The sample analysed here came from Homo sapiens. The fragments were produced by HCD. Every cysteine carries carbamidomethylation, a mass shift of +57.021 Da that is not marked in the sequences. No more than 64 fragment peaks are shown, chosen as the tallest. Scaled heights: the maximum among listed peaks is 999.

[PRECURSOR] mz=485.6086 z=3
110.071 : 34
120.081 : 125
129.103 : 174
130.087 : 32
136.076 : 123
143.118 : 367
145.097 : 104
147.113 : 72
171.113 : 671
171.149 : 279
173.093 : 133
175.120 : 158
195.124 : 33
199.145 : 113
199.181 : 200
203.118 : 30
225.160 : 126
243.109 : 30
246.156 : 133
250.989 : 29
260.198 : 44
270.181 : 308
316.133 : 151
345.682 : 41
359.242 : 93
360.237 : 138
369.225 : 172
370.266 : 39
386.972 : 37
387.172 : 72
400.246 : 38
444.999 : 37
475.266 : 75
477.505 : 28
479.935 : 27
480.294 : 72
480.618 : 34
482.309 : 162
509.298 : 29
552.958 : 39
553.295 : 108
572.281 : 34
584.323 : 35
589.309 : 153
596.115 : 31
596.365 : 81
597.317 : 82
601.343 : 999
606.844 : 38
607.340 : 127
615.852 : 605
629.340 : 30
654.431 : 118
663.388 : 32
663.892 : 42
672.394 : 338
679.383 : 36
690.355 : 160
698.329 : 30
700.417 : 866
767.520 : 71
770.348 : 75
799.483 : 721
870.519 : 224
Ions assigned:
175.120	y1
246.156	y2
359.242	y3
601.343	y5
700.417	y6
799.483	y7
400.246	y7++
870.519	y8
243.109	b2
584.323	y5-NH3
479.935	precursor-NH3+++
270.181	VAV internal
Candidates: {"[+43.0058]-QASRVAVVNQIAR": "90%"}
Mass error: -5.1 ppm
Matched intensity: 38%
Bond coverage: 8 of 12
From protein: Spectrin beta chain, non-erythrocytic 1 (SPTBN1, Q01082)
Observed mass: 1453.804 Da
Residues whose order the peaks leave open: Q1-A2, S3-V5, N9-Q10